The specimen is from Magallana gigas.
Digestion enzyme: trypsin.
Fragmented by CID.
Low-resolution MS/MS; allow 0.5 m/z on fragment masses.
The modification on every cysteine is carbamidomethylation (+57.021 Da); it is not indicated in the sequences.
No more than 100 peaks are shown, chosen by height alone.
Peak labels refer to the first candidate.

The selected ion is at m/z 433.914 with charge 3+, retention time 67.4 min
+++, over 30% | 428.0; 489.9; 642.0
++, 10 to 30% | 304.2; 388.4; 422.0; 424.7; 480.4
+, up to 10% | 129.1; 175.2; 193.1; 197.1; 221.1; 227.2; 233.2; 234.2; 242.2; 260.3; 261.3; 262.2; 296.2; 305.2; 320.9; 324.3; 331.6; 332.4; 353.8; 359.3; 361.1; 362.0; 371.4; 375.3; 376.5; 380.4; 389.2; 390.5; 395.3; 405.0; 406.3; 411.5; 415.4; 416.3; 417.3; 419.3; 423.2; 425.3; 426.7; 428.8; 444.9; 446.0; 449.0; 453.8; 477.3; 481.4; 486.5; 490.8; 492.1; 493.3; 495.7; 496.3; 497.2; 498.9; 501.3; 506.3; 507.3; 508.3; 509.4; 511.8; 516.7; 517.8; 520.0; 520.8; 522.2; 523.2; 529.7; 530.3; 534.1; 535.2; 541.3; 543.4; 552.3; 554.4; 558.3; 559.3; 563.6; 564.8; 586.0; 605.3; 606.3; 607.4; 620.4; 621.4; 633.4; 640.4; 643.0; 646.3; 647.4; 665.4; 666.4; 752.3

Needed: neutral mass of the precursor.
That works out to 1298.720 Da: (m/z − 1.00728) × 3.

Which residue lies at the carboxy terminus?
Arginine, written R.

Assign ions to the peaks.
428.0 = parent-H2O+++, 489.9 = b9-H2O++, 304.2 = y2, 480.4 = y8++, 388.4 = y6++, 444.9 = y7++, 498.9 = b9++, 395.3 = b4-NH3, 534.1 = y4, 331.6 = y5++, 324.3 = b3-NH3, 620.4 = b6-H2O, 535.2 = y4 M+1

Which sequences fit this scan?
QLVALLKDDER
ID confidence: almost certain, 99%

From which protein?
ENTH domain-containing protein (A0A8W8LTC0), residues 129 to 139; the same sequence is also encoded elsewhere (other genes: 1).

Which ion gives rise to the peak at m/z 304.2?
The ion y2 gives the peak at m/z 304.2; it corresponds to the last 2 residues (ER), charge 1+.